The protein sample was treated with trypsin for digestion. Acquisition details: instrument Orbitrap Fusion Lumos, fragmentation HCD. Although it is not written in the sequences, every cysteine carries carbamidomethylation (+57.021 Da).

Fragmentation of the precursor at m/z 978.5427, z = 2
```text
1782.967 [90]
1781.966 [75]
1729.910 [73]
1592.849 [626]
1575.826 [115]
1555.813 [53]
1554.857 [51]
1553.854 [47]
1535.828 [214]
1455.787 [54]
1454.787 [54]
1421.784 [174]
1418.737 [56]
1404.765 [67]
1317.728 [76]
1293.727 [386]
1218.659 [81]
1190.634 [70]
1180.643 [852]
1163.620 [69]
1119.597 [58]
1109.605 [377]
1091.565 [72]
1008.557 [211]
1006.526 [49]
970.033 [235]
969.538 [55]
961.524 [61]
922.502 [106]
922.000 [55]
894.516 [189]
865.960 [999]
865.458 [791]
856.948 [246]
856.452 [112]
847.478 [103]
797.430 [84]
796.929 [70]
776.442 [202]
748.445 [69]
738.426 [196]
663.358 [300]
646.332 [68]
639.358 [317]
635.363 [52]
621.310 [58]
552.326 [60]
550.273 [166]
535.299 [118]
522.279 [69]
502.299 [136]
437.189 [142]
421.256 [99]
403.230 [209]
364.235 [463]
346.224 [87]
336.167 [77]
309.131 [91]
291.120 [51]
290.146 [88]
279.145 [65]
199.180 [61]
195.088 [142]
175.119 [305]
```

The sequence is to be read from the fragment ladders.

Neutral precursor mass: 1955.071 Da, from m/z 978.5427 at charge 2+.

y series (read from the C-terminus; start 19.018, water plus a proton):
y1 175.119: +156.101 = R
y2 290.146: +115.027 = D
y3 403.230: +113.084 = L/I
y4 502.299: +99.069 = V
y5 639.358: +137.059 = H
y6 738.426: +99.068 = V
y 894.516: +156.090 = a gap, perhaps R, or G + V
y 1008.557: +114.041 = N
y 1109.605: +101.048 = T
y 1180.643: +71.038 = A
y 1293.727: +113.084 = L/I
y 1421.784: +128.057 = Q
y 1535.828: +114.044 = N
y 1592.849: +57.021 = G
y 1729.910: +137.061 = H
The gap from the last y ion to the whole peptide (MH+) is 226.17, which corresponds to a gap consistent with L/I + L/I

The b ladder begins at 1.007 (a proton) and is read from the N-terminus:
b 364.235: +363.228 = an unresolved gap
b 421.256: +57.021 = G
b 535.299: +114.043 = N
b 663.358: +128.059 = Q
b 776.442: +113.084 = L/I
b 847.478: +71.036 = A
b 1119.597: +272.119 = an unresolved gap
b 1218.659: +99.062 = V
b 1317.728: +99.069 = V
b 1454.787: +137.059 = H
b 1553.854: +99.067 = V
b 1781.966: +228.112 = a gap, perhaps D + L/I, or E + V, or M + P
From the final b ion to the full peptide (MH+, water subtracted): 156.10 = R

Joining the ladders at b 1119.597 and y 894.516: 57.03 = G

So far the sequence reads {226.17}HGNQLATNGVVHVLDR, with masses in place of the unread parts. L = Leu or Ile.

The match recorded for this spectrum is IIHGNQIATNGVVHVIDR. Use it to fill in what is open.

The gap of 226.17 is II, calculated 226.168.
The whole peptide comes to 1955.070 Da, against 1955.071 measured.

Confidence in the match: firm, 99%
Fragment matches:
- 175.12: y(1)
- 195.09: HG internal
- 199.18: a(2)
- 290.15: y(2)
- 309.13: HGN internal
- 346.22: b(3)-H2O
- 364.24: b(3)
- 403.23: y(3)
- 421.26: b(4)
- 437.19: HGNQ internal
- 502.30: y(4)
- 535.30: b(5)
- 635.36: a(6)
- 639.36: y(5)
- 646.33: b(6)-NH3
- 663.36: b(6)
- 738.43: y(6)
- 748.45: a(7)
- 776.44: b(7)
- 796.93: y(15)^2
- 797.43: y(15)^2 iso1
- 847.48: b(8)
- 856.45: y(16)-H2O^2
- 856.95: y(16)-NH3^2
- 865.46: y(16)^2
- 865.96: y(16)^2 iso1
- 894.52: y(8)
- 922.00: y(17)^2
- 922.50: y(17)^2 iso1
- 969.54: precursor-H2O^2
- 970.03: precursor-NH3^2
- 1008.56: y(9)
- 1109.61: y(10)
- 1119.60: b(11)
- 1163.62: y(11)-NH3
- 1180.64: y(11)
- 1218.66: b(12)
- 1293.73: y(12)
- 1317.73: b(13)
- 1404.77: y(13)-NH3
- 1421.78: y(13)
- 1454.79: b(14)
- 1455.79: b(14) iso1
- 1535.83: y(14)
- 1553.85: b(15)
- 1554.86: b(15) iso1
- 1575.83: y(15)-NH3
- 1592.85: y(15)
- 1729.91: y(16)
- 1781.97: b(17)
- 1782.97: b(17) iso1